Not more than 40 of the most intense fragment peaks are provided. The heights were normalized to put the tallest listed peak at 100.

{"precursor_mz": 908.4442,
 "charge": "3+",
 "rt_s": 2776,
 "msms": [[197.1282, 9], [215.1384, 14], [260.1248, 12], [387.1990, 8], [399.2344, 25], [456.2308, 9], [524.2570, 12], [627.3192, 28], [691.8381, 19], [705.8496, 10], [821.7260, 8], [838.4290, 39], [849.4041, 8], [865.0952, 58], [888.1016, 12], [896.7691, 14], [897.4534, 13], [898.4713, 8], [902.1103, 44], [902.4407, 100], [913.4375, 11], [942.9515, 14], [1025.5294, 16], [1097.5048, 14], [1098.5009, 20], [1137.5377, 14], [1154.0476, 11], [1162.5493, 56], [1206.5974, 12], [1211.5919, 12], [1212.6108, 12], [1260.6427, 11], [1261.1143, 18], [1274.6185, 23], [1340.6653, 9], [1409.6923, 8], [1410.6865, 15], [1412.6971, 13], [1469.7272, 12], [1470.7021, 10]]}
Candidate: EIRPNSTVQWEEVC(+57.02)RPWVSGHR selected as M+1 (confidence 0.90)
PTMs: carbamidomethylation on C14; Intensity explained: 65%; Cleavages seen: 9 of 21; Protein's organism: Homo sapiens; Observed mass: 2722.311 Da (M+1 peak)
Fragment matches: 456.23: y4 | 838.43: y7 | 627.32: y10(2+) | 691.84: y11(2+) | 849.40: y13(2+) | 913.44: y14(2+) | 1162.55: y19(2+) | 865.10: y21(3+) | 399.23: b3 | 1025.53: b9 | 1340.67: b11 | 942.95: b15(2+) | 1274.62: b21(2+) | 1137.54: y9-NH3 | 1154.05: y19-NH3(2+) | 215.14: a2 | 902.11: prec-H2O(3+) | 902.44: prec-NH3(3+)

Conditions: The biological source of the sample is Homo sapiens. Sample conditions: clinical group: rheumatoid arthritis; material: CD8+ T cells; treatment: tocilizumab; time: 4 months; method: LC-MS/MS Q Exactive. Enzyme used for proteolysis: trypsin. Fragmentation technique: HCD.